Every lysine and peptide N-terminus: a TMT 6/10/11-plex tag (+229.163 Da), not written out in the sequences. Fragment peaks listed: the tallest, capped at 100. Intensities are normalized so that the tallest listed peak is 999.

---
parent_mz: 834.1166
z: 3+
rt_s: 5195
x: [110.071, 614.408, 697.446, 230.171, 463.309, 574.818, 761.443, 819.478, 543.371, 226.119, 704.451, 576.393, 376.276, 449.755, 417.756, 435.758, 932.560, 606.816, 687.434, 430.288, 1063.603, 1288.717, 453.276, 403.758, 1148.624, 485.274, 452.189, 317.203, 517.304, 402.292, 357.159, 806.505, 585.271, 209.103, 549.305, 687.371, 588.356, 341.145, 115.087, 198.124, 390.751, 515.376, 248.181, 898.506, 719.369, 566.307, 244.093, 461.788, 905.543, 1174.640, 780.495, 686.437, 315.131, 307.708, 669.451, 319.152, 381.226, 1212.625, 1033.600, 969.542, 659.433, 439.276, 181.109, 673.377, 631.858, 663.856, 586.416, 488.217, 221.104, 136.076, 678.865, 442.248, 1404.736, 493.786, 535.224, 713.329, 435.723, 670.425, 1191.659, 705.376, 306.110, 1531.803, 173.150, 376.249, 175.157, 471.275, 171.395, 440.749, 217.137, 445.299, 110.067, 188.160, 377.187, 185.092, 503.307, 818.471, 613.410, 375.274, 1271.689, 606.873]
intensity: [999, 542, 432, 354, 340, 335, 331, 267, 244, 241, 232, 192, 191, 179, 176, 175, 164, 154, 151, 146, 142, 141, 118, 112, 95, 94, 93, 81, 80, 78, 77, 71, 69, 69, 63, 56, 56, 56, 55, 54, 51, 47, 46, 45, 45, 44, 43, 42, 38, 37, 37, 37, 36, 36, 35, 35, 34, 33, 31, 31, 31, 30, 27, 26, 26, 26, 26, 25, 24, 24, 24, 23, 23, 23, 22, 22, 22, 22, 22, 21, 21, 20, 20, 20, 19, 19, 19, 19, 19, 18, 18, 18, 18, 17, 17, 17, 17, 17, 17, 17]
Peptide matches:
* SILAM(ox)HAQDPQMLDQLSK (very high)
PTMs: oxidation on M5 | Chemical formula: C102[13C]8H184N26[15N]2O33S2 | Calculated mass: 2499.3231 Da | Cleavages seen: 17 of 17 | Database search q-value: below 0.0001 | Protein: LIM domain-binding protein 1 (LDB1, Q86U70) | Residues: 211-228 | Measured neutral mass: 2499.328 Da | Order taken from the database: none
Labelled peaks: immonium H (110.071); int(HA-CO) (181.109); int(PQ-CO) (198.124); int(HA) (209.103); int(PQ) (226.119); whole tag (230.171); int(QD) (244.093); int(AQD) (315.131); b1 (317.203); int(QDP) (341.145); int(PQM) (357.159); y1 (376.276); a2 (402.292); b2 (430.288); b6-H2O^2+ (440.749); y2-H2O (445.299); b6^2+ (449.755); int(HAQD) (452.189); y2 (463.309); b7^2+ (485.274); int(QMLD) (488.217); a3 (515.376); b3 (543.371); b8^2+ (549.305); y3 (576.393); int(PQMLD) (585.271); a4 (586.416); b9^2+ (606.816); b4 (614.408); y4-H2O (686.437); b5-CH4SO (697.446); y4 (704.451); int(PQMLDQ) (713.329); b11^2+ (719.369); b5 (761.443); y5 (819.478); b6 (898.506); b7-CH4SO (905.543); y6 (932.560); b7 (969.542); b8-CH4SO (1033.600); y7 (1063.603); b9-CH4SO (1148.624); y8-NH3 (1174.640); y8 (1191.659); b9 (1212.625); y9-NH3 (1271.689); y9 (1288.717); y11 (1531.803)

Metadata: The sample originates from Homo sapiens. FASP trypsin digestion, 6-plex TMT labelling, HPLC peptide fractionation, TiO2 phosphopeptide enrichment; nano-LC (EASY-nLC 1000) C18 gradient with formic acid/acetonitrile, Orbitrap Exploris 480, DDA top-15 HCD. Sample conditions: strain: HUDEP2; material: cells; mixed conditions: wild type and HBB knockout. Protein digestion was performed with trypsin. The fragmentation method was HCD.